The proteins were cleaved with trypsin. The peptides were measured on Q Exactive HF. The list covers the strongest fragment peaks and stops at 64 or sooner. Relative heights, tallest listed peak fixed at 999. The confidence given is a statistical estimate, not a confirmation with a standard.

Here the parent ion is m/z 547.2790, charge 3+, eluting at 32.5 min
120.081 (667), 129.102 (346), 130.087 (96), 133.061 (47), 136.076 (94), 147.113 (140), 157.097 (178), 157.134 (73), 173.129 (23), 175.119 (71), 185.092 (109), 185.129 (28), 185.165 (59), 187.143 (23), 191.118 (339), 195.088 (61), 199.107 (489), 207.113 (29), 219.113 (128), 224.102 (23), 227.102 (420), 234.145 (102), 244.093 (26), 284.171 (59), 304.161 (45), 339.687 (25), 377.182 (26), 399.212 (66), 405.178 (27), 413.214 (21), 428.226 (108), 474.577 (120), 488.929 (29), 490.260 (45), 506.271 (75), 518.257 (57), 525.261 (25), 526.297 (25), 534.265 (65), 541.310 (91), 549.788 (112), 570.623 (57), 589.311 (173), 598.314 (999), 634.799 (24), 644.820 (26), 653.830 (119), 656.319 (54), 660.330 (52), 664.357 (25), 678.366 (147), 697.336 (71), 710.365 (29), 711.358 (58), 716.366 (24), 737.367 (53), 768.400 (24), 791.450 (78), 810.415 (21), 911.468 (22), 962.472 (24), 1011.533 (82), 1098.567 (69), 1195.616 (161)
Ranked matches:
1. FAPEPSGYLHIGHSK (99%)
Calculated monoisotopic mass: 1638.8154 Da
Intensity explained: 81%
Bond coverage: 10 of 14
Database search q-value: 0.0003
What each peak is: 120.081 imm F; 129.102 y1-H2O; 130.087 y1-NH3; 136.076 imm Y; 147.113 y1; 157.097 internal-PS-CO; 185.092 internal-PS; 191.118 a2; 195.088 internal-GH; 199.107 internal-PE-CO; 219.113 b2; 227.102 internal-PE; 234.145 y2; 339.687 y6 2+; 405.178 internal-PSGY; 428.226 y4; 474.577 y13 3+; 506.271 y9 2+; 518.257 internal-PSGYL; 541.310 y5; 549.788 y10 2+; 589.311 y11-H2O 2+; 598.314 y11 2+; 653.830 y12-H2O 2+; 678.366 y6; 711.358 y13 2+; 791.450 y7; 1011.533 y9; 1098.567 y10; 1195.616 y11